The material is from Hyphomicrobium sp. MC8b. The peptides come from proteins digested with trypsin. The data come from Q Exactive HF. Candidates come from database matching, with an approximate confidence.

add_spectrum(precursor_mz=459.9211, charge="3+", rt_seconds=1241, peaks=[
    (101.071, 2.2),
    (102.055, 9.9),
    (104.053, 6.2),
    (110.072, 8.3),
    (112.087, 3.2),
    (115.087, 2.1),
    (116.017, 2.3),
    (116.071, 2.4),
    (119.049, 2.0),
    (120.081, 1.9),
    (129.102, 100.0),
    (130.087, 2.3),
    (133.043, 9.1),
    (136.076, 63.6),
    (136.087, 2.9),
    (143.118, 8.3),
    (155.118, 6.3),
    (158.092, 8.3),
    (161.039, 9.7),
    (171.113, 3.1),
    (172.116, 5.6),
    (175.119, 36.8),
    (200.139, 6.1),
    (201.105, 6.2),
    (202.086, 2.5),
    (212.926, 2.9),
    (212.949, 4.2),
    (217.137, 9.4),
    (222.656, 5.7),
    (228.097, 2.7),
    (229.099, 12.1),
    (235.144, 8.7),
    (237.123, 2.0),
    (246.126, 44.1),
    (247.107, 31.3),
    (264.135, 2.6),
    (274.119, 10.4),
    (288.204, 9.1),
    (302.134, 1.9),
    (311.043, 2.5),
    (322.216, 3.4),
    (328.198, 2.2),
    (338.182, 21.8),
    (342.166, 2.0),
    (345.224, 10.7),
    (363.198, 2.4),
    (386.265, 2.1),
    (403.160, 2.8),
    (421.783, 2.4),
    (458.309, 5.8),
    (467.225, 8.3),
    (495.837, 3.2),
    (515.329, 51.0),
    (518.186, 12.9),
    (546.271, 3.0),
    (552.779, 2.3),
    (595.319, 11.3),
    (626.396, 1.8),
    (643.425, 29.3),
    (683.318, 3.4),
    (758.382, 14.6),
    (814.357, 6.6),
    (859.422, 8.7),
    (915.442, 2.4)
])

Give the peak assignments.
101.071 is a1, 102.055 is E immonium, 112.087 is R-NH3 immonium, 136.076 is Y immonium, 158.092 is y1-NH3, 175.119 is y1, 264.135 is a2, 274.119 is b2-H2O, 288.204 is y2, 322.216 is y6²⁺, 328.198 is y3-NH3, 345.224 is y3, 386.265 is y7²⁺, 403.160 is b3-H2O, 421.783 is y8²⁺, 458.309 is y4, 515.329 is y5, 518.186 is b4-H2O, 626.396 is y6-NH3, 643.425 is y6

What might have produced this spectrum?
QYEDAKKGLGLR
P(correct): 0.99
Lower-ranked matches: nothing close

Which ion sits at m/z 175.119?
The m/z 175.119 peak is y1, meaning the last residue (R), charge 1+.